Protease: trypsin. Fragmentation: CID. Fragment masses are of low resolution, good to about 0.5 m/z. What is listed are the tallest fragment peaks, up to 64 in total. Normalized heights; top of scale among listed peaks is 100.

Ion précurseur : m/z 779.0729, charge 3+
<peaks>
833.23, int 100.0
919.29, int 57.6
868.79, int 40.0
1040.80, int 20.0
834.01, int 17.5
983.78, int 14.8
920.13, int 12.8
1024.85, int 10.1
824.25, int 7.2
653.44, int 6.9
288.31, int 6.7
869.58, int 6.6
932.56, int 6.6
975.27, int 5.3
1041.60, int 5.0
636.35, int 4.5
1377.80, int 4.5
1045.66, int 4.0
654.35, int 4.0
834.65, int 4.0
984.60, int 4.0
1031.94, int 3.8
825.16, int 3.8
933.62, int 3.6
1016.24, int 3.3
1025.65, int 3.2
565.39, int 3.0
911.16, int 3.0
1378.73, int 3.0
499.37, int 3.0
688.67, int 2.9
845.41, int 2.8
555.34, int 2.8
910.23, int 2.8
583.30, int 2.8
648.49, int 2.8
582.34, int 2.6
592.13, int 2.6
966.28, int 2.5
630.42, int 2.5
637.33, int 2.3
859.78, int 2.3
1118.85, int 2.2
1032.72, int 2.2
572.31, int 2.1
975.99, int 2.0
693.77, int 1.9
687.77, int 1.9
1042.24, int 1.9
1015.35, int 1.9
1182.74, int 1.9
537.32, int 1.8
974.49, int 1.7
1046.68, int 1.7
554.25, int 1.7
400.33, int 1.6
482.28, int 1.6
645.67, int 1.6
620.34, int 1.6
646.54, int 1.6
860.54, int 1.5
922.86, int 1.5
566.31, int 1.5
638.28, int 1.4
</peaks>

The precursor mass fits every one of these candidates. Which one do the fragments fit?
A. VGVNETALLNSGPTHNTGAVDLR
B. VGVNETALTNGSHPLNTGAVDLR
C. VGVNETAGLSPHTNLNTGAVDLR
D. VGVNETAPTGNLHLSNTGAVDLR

D, which is VGVNETAPTGNLHLSNTGAVDLR.

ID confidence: 0.99
Peaks accounted for:
288.31: y2
630.42: y6
932.56: y9
1045.66: y10
1182.74: y11
592.13: y11²⁺
648.49: y12²⁺
833.23: y16²⁺
868.79: y17²⁺
919.29: y18²⁺
983.78: y19²⁺
1040.80: y20²⁺
1118.85: y22²⁺
499.37: b5
869.58: b9
1024.85: b21²⁺
582.34: b6-H2O
653.44: b7-H2O
933.62: y9 13C
1046.68: y10 13C